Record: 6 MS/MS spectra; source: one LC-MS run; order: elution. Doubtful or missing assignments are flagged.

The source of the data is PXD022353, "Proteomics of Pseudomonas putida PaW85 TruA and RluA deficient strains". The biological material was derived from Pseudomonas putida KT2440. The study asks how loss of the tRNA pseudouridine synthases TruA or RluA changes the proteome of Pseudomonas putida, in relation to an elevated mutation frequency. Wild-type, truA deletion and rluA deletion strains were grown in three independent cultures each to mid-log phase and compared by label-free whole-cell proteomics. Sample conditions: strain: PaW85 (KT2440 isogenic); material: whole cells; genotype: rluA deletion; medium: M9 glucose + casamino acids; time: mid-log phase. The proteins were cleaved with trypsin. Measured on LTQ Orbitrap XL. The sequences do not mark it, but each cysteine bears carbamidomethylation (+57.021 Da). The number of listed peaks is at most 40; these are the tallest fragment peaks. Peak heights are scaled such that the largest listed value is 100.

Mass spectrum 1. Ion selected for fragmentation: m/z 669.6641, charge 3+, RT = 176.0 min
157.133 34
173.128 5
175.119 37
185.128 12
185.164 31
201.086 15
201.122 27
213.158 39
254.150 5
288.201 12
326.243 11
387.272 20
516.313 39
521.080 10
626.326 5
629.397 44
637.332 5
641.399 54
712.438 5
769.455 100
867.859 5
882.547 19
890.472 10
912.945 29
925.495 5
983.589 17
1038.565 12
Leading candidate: LSAEVADSDLDNM[Oxidation]LEVLR with an M+1 precursor
Reliability: high, 90%
Bond coverage: 7 of 17 | From protein: Trigger factor (tig, Q88KJ1)
Annotation: 175.119: y1 | 288.201: y2 | 387.272: y3 | 516.313: y4 | 629.397: y5 | 890.472: y7 | 201.122: b2 | 712.438: y6-CH4SO | 254.150: b3-H2O | 173.128: a2

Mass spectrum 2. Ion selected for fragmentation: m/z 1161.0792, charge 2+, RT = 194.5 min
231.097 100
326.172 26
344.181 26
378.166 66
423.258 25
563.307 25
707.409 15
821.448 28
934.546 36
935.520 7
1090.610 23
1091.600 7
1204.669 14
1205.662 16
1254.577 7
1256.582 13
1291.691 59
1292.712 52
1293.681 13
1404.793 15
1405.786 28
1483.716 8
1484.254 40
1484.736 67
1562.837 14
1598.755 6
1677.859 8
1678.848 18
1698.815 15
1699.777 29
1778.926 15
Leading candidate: TEFYTDGTLSNGVLNGNLYLK with an M+2 precursor
Reliability: very high, 99%
Bond coverage: 13 of 20 | From protein: D-alanyl-D-alanine carboxypeptidase (dacB, Q88L37)
Annotation: 423.258: y3 | 707.409: y6 | 821.448: y7 | 934.546: y8 | 1090.610: y10 | 1204.669: y11 | 1291.691: y12 | 1404.793: y13 | 1562.837: y15 | 1677.859: y16 | 1778.926: y17 | 231.097: b2 | 378.166: b3 | 1205.662: y11 13C | 1405.786: y13 13C

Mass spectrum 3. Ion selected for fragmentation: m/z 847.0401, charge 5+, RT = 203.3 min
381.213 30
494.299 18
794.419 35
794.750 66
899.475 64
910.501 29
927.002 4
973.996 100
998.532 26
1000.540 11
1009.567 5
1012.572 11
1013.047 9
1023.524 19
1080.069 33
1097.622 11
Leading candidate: ATGIKPVQDVFDSNETLEGKLLAGNTGYDVVVPSNHFLGK with an M+1 precursor
Reliability: low, 55%
Annotation: 899.475: y8 | 998.532: y9 | 1097.622: y10 | 910.501: b9 | 1009.567: b10

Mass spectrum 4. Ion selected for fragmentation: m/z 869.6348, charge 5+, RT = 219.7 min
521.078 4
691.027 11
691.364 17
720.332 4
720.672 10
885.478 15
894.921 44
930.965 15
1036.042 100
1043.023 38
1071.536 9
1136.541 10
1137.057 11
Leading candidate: LRPHNQAHCKDCSLAPLCLPLSLNLEDMDALDEIVKR with an M+2 precursor
Reliability: low, 55%
Annotation: 930.965: y16²⁺ | 1036.042: y18²⁺ | 691.027: y18³⁺ | 894.921: b15²⁺ | 720.332: b18³⁺ | 1136.541: b19²⁺ | 691.364: y18³⁺ 13C | 720.672: b18³⁺ 13C

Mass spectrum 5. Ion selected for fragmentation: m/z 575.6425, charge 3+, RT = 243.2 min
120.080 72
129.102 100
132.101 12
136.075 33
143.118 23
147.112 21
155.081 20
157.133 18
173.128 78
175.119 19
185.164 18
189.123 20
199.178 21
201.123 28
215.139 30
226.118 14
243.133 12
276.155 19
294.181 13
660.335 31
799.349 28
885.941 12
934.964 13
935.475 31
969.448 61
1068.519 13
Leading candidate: ATALISVVGLQDMMFK with an M+1 precursor
Reliability: high, 90%
Bond coverage: 5 of 15 | From protein: Histidine / lysine / arginine / ornithine ABC transporter-permease subunit (hisQ, Q88EH8)
Annotation: 147.112: y1 | 294.181: y2 | 799.349: y6 | 969.448: y8 | 1068.519: y9 | 129.102: y1-H2O | 155.081: b2-H2O | 226.118: b3-H2O | 120.080: F immonium

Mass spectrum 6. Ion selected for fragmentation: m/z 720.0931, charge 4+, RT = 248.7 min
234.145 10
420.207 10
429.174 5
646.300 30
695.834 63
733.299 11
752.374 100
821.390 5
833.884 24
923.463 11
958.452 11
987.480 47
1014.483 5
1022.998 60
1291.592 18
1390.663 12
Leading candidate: GMGGAMDLVAGADNIIVTMTHASKDGESK with an M+1 precursor
Reliability: high, 90%
Bond coverage: 11 of 28 | From protein: 3-oxoadipate CoA-transferase (atoB, Q88I78)
Annotation: 234.145: y2 | 420.207: y4 | 821.390: y8 | 958.452: y9 | 1291.592: y12 | 646.300: y12²⁺ | 1390.663: y13 | 695.834: y13²⁺ | 752.374: y14²⁺ | 923.463: y17²⁺ | 987.480: y19²⁺ | 1022.998: y20²⁺ | 733.299: b8 | 1014.483: y20-NH3²⁺